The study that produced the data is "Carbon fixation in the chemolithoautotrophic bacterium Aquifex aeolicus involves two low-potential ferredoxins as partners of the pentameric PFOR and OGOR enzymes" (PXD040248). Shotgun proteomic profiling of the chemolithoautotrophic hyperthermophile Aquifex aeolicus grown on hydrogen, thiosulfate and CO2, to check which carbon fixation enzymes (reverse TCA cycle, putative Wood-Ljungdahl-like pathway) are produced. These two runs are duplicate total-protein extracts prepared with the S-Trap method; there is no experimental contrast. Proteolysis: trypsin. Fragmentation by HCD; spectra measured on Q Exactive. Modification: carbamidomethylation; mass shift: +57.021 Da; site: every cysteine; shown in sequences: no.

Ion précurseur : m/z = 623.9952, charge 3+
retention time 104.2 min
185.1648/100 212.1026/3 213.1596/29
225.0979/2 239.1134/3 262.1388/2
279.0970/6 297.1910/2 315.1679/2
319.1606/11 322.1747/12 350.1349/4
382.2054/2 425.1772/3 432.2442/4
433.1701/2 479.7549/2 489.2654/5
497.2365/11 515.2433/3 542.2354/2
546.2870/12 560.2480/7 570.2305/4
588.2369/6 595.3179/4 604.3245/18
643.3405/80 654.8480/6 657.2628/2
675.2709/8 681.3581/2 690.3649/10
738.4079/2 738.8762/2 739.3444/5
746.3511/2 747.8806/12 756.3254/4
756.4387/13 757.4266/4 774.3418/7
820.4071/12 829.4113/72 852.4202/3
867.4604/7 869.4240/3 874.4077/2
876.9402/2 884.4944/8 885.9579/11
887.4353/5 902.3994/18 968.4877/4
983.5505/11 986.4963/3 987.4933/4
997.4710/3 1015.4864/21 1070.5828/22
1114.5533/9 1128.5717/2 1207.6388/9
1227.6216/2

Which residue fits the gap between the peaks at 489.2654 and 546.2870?
A residue mass of 57.0215, that of glycine (G), matches the observed gap of 57.0216.

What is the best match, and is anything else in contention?
1) VIYDATHSVQLPGGLGDK 99%

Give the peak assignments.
{"262.1388": "y2+", "319.1606": "y3+", "432.2442": "y4+", "489.2654": "y5+", "546.2870": "y6+", "643.3405": "y7+", "322.1747": "y7++", "983.5505": "y10+", "1070.5828": "y11+", "1207.6388": "y12+", "604.3245": "y12++", "654.8480": "y13++", "690.3649": "y14++", "747.8806": "y15++", "829.4113": "y16++", "885.9579": "y17++", "213.1596": "b2+", "986.4963": "b9+", "1114.5533": "b10+", "738.4079": "y8-H2O+", "867.4604": "y9-NH3+", "595.3179": "y12-H2O++", "681.3581": "y14-H2O++", "738.8762": "y15-H2O++", "820.4071": "y16-H2O++", "876.9402": "y17-H2O++", "968.4877": "b9-H2O+", "185.1648": "a2+", "212.1026": "int(PGG)", "225.0979": "int(HS)", "239.1134": "int(TH)", "279.0970": "int(YD)", "315.1679": "int(SVQ)", "350.1349": "int(YDA)", "382.2054": "int(PGGLG)", "425.1772": "int(DATH)", "497.2365": "int(PGGLGD)"}

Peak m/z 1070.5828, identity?
The peak at m/z 1070.5828 comes from y11+, that is, the last 11 residues (SVQLPGGLGDK), charge 1+.

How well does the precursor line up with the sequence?
The m/z calculates to 623.9950, so the error is +0.3 ppm.

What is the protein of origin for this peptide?
2-dehydro-3-deoxyphosphooctonate aldolase (kdsA, O66496), residues 179 to 196.